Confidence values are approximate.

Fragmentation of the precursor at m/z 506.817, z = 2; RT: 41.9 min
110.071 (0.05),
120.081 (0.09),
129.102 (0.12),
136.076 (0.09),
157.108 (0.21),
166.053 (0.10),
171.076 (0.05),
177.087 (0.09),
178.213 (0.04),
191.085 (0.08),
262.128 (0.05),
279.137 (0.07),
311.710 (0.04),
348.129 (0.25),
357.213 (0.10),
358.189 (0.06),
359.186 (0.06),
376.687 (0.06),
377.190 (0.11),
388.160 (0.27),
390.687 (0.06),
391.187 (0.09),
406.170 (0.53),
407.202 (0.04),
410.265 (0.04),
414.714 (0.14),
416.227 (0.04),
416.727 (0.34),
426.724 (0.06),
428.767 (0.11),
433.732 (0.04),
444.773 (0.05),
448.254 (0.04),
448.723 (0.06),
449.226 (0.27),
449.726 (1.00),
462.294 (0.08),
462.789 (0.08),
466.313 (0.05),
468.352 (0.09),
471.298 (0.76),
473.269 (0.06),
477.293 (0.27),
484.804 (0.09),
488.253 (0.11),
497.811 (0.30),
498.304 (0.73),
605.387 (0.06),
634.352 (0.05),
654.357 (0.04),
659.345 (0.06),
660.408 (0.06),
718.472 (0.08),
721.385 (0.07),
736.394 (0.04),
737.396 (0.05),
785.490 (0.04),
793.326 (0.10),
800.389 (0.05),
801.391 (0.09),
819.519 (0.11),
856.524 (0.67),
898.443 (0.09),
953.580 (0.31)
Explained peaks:
ion	m/z
y2	177.087
y6	660.408
y8	856.524
y8²⁺	428.767
b4	466.313
b5²⁺	311.710
b8²⁺	462.294
b5-NH3	605.387
b6-NH3	718.472
b7-NH3	819.519
b7-NH3²⁺	410.265
p-H2O²⁺	497.811
p-NH3²⁺	498.304
Rank 1: RPVLRLTSA - 99%
Elemental formula: C44H81N15O12; Monoisotopic mass: 1011.6189 Da; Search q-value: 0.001; Protein match: Rho guanine nucleotide exchange factor 1 (ARHGEF1, Q92888); Location: 705-713; Neutral mass: 1011.619 Da; Order taken from the database: P2-V3, L6-T7

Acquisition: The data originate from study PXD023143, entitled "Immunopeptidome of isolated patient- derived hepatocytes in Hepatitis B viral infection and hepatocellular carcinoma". Sample origin: Homo sapiens. Conditions of this sample: extract: HLA-I bound peptides (immunoprecipitation). Peptides analyzed as is, no protease digest. MS2 spectra: HCD, acquired on Orbitrap Fusion Lumos.